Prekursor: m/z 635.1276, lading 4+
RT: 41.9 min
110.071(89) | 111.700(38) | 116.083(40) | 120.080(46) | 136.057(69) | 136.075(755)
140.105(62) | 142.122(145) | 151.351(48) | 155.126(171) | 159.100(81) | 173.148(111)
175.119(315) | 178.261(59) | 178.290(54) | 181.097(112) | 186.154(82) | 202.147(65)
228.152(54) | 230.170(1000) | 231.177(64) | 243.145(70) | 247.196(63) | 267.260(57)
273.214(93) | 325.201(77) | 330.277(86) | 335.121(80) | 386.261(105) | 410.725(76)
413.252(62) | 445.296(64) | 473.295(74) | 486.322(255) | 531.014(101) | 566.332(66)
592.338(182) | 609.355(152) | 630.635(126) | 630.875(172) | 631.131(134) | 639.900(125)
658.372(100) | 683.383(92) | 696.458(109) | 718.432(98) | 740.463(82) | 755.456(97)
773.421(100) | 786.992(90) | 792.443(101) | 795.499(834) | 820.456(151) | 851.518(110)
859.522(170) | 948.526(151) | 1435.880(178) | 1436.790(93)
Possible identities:
- [+229.1629]-AYQK[+100.0160]QPTIFQNK[+229.1629]K[+229.1629]R | tentative, 40%
- anything else | tentative, 60%
Ion assignments: 120.080 imm(F), 136.075 imm(Y), 175.119 y1, 230.170 cleaved tag, 273.214 a1, 410.725 b4²⁺, 592.338 b3, 630.635 precursor-H2O⁴⁺, 630.875 precursor-NH3⁴⁺, 631.131 precursor-NH3⁴⁺ 13C, 639.900 y6²⁺, 696.458 y7²⁺, 786.992 y9-NH3²⁺, 792.443 a4, 795.499 y9²⁺, 820.456 b4, 859.522 y10²⁺

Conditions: Organisms in this study: Homo sapiens and Rattus norvegicus. Protease: Arg-C. Instrument used: Orbitrap Fusion Lumos. Fragmentation used: HCD.